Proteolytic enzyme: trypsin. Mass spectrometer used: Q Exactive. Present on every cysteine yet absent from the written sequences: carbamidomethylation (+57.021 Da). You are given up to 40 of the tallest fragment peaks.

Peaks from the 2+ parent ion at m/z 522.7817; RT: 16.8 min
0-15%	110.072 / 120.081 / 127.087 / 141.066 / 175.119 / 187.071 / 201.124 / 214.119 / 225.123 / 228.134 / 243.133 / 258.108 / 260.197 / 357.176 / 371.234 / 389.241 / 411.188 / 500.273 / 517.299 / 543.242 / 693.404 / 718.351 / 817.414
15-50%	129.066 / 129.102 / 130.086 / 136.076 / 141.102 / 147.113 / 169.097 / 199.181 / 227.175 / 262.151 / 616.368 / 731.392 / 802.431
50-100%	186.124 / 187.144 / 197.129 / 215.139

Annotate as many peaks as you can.
y1	147.113
y2	260.197
y3	389.241
y4	517.299
y5	616.368
y6	731.392
y7	802.431
b2	243.133
y1-H2O	129.102
y1-NH3	130.086
y3-H2O	371.234
y4-NH3	500.273
b2-H2O	225.123
b4-H2O	411.188
a2	215.139
VQE internal	357.176

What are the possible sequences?
EIADVQELK (confidence 99%)

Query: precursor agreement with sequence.
Referenced to the computed m/z of 522.7822, the error is -1.0 ppm.

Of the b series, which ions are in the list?
b2.

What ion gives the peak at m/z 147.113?
m/z 147.113: y1, the last residue (K), charge 1+.

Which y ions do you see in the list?
y1, y2, y3, y4, y5, y6 and y7.